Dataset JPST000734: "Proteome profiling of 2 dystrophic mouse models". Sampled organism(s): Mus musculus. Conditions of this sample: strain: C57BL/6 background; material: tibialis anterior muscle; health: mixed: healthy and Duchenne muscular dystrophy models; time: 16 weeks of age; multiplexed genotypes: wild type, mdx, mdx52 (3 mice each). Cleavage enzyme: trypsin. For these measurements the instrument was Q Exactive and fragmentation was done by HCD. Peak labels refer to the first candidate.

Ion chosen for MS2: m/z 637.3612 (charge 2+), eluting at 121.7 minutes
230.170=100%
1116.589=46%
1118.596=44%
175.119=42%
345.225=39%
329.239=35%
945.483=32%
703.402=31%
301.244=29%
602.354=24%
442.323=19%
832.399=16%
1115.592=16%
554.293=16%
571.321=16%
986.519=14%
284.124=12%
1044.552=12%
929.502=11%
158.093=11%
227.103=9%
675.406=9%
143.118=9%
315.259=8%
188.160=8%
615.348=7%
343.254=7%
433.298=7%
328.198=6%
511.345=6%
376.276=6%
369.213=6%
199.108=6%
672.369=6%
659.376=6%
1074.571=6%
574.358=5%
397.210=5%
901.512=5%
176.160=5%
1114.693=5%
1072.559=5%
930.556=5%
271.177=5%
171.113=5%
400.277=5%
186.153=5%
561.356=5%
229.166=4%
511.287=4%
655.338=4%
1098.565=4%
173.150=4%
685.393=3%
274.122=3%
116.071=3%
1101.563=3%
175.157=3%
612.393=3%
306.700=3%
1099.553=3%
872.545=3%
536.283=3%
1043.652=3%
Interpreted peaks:
y1+ +R 175.119
y3+ +GI 345.225
y5+ +PE 571.321
y6+ +T 672.369
y7+ +C[Carbamidomethyl] 832.399
y8+ +L 945.483
b1+ +[TMT6plex]-V 329.239
b2+ +L 442.323
b3+ +C[Carbamidomethyl] 602.354
b4+ +T 703.402
b6+ +PE 929.502
b7+ +G 986.519
y1-NH3+ 158.093
y2-NH3+ 271.177
y3-NH3+ 328.198
y5-NH3+ 554.293
y6-NH3+ 655.338
b4-H2O+ 685.393
a1+ 301.244
a3+ 574.358
a4+ 675.406
a6+ 901.512
internal-GI-CO 143.118
internal-GI 171.113
internal-TP 199.108
internal-PE 227.103
internal-LC[Carbamidomethyl] 274.122
internal-PEG 284.124
internal-PEGI 397.210
tag ion 230.170
Likeliest peptide: [TMT6plex]-VLC[Carbamidomethyl]TPEGIR
Confidence: secure, 99%
PTMs: a TMT 6/10/11-plex tag on the N-terminus and carbamidomethylation on C3; Calculated monoisotopic mass: 1272.7063 Da; Error: +1.2 ppm; Backbone bonds with an ion: 7 of 8; Protein: Myomesin 2 (Myom2, Q14BI5); Position in protein: 1240-1248; Measured neutral mass: 1272.708 Da